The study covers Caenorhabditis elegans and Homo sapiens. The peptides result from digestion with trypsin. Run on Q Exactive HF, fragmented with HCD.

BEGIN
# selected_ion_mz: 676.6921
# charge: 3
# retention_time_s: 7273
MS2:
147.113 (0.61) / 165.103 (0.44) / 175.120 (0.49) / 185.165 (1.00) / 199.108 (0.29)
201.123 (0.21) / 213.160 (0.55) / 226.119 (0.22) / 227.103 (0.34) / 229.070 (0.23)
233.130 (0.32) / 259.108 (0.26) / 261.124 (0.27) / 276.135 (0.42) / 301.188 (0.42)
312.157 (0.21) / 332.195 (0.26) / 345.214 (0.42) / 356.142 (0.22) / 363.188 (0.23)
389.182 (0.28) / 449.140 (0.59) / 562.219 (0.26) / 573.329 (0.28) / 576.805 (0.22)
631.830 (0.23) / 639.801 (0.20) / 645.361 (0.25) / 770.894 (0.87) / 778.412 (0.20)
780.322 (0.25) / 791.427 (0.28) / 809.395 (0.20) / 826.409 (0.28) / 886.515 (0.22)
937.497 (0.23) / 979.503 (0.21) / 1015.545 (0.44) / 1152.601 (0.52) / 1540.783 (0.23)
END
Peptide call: LVFQPYQHEQIEEIVR
Posterior probability: 0.90
Theoretical neutral mass: 2027.0476 Da
Backbone bonds with an ion: 6 of 15
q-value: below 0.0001
Protein match: Origin recognition complex subunit 1 (orc-1, Q9XX17)
Organism: Caenorhabditis elegans
Precursor neutral mass: 2027.054 Da
Residues the ladder does not order: L1-V2, F3-Q4, P5-Q7, E9-I11, E12-V15
Peaks accounted for: y1 at 175.120; y5 at 645.361; y8 at 1015.545; y9 at 1152.601; y9++ at 576.805; y12 at 1540.783; y12++ at 770.894; b2 at 213.160; y10-H2O++ at 631.830; y13-NH3++ at 826.409; a2 at 185.165; int. QPY at 389.182